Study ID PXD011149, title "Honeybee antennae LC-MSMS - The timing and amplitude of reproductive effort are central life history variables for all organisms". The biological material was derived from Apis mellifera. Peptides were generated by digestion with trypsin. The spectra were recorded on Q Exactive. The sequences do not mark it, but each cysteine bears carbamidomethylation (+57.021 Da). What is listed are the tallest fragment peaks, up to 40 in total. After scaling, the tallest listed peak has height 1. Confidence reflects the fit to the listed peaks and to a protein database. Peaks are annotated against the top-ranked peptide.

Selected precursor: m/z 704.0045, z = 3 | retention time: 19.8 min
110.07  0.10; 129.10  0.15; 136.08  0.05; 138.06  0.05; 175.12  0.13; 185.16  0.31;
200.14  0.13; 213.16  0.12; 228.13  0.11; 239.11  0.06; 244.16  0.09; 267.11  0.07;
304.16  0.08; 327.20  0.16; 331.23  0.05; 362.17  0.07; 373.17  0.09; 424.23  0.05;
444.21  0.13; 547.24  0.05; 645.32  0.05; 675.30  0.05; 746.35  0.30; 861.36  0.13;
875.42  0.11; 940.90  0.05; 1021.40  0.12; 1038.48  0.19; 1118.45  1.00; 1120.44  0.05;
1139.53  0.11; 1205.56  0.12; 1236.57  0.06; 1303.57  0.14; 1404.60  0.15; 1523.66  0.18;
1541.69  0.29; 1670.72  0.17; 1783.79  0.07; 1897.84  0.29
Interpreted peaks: 1118.45 y9; 185.16 a2; 746.35 y6; 1541.69 y13; 1897.84 y16; 1523.66 y13-H2O; 1670.72 y14; 327.20 b3; 1404.60 y12; 1303.57 y11; 200.14 internal IN-CO; 861.36 y7; 175.12 y1; 213.16 b2; 1021.40 y8; 228.13 internal IN; 110.07 Imm-H; 304.16 y2; 1783.79 y15; 267.11 internal EH; 239.11 internal HT; 675.30 y5; 547.24 y4; 940.90 y16-NH3++; 424.23 internal HTGK
Potential peptides:
1) VINIEHTGKPCDAQNEER (prob. 99%)
Modified residues: only the fixed ones; Chemical formula: C86H140N28O32S; Theoretical neutral mass: 2108.9909 Da; Precursor mass error: +0.4 ppm; Intensity explained: 76%; Bond coverage: 14 of 17; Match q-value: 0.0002; Taxon: Apis mellifera; Neutral mass: 2108.992 Da